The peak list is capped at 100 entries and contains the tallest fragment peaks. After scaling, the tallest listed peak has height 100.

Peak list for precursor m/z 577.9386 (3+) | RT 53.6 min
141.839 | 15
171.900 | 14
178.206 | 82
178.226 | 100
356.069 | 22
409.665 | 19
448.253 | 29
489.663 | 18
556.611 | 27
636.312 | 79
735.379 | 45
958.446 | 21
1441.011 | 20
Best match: IDK(gg)TDYM(ox)VGSYGPR (60%) / something unlisted (40%)
Observed mass: 1730.794 Da
Annotated peaks:
* 636.312 = y6
* 735.379 = y7

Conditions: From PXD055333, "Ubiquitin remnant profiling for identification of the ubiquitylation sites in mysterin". organism=Homo sapiens. Sample details: strain: HEK293T; material: cells; extract: K-ε-GG ubiquitin remnant peptide enrichment. The proteins were cleaved with trypsin. The measurements used Orbitrap Fusion Lumos as the mass spectrometer and HCD for fragmentation.